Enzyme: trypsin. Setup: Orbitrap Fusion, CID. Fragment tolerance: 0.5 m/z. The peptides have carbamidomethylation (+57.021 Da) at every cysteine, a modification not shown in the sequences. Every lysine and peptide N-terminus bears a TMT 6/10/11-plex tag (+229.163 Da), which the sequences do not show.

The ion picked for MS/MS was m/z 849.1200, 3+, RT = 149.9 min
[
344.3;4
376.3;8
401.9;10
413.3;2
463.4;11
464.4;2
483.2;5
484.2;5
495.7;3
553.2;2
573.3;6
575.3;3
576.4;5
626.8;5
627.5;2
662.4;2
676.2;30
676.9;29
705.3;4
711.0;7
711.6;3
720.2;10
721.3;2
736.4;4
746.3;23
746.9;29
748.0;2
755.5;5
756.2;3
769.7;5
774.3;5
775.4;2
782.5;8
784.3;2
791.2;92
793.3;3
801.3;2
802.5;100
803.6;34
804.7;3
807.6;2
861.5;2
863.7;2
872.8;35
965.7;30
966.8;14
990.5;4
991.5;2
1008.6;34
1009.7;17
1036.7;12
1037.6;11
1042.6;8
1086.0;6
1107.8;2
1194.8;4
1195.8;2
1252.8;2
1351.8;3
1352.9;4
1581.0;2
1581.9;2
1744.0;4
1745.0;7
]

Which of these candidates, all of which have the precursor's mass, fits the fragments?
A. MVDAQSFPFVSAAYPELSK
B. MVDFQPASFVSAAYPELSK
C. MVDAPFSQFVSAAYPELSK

Selected: A, MVDAQSFPFVSAAYPELSK.

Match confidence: 0.99
Peaks accounted for: 376.3 -> y1, 401.9 -> y5^2, 463.4 -> y2, 464.4 -> y2 isotope, 575.3 -> b3, 576.4 -> y3, 676.2 -> b10^2, 711.0 -> b11-H2O^2, 720.2 -> b11^2, 755.5 -> b12^2, 769.7 -> y12^2, 791.2 -> b13^2, 802.5 -> y5, 803.6 -> y5 isotope, 861.5 -> b6, 863.7 -> b14-H2O^2, 872.8 -> b14^2, 965.7 -> y6, 966.8 -> y6 isotope, 990.5 -> b7-H2O, 1008.6 -> b7, 1009.7 -> b7 isotope, 1036.7 -> y7, 1107.8 -> y8, 1194.8 -> y9, 1195.8 -> y9 isotope, 1252.8 -> b9, 1351.8 -> b10, 1581.0 -> b13, 1581.9 -> b13 isotope, 1744.0 -> b14